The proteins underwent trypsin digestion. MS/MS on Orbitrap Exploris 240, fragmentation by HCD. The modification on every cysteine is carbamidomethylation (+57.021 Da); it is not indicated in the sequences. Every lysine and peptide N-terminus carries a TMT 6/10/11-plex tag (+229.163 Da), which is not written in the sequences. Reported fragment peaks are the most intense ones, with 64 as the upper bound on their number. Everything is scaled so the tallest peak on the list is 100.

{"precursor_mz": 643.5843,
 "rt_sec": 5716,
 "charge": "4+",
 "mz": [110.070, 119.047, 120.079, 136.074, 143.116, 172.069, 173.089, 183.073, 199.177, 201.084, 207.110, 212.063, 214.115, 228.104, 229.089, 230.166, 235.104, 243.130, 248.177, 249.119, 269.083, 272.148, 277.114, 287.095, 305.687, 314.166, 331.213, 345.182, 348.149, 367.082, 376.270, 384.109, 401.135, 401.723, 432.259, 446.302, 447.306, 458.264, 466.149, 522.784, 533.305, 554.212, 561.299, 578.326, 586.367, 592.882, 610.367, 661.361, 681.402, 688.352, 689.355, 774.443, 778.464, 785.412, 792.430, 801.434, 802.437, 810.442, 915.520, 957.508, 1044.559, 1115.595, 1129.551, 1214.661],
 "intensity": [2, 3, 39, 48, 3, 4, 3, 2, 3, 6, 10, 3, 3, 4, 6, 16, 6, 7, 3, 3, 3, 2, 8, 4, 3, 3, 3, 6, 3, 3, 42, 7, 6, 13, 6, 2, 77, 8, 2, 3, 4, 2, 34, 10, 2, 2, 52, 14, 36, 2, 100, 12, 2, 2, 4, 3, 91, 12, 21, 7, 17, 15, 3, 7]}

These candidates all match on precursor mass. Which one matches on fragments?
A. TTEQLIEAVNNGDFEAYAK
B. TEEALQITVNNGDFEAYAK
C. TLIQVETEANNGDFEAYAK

TTEQLIEAVNNGDFEAYAK, option A. Matches (b and y ions) = 17 for A, 11 for B and 10 for C.

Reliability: probable, 90%
Labelled peaks:
  120.079 immonium F
  136.074 immonium Y
  172.069 int NG
  173.089 int EA-CO
  183.073 int EA-H2O
  201.084 int EA
  207.110 int AY-CO
  214.115 int VN
  229.089 int NN
  230.166 whole tag
  235.104 int AY
  243.130 int IE
  249.119 int FE-CO
  277.114 int FE
  287.095 int NGD
  305.687 y3^2
  314.166 int IEA
  331.213 b1
  348.149 int FEA
  376.270 y1
  401.135 int NNGD
  432.259 b2
  447.306 y2
  533.305 a3
  561.299 b3
  610.367 y3
  661.361 a4
  681.402 y4
  689.355 b4
  774.443 a5
  785.412 b5-NH3
  792.430 y5-H2O
  802.437 b5
  810.442 y5
  915.520 b6
  957.508 y6
  1044.559 b7
  1115.595 b8
  1129.551 y8
  1214.661 b9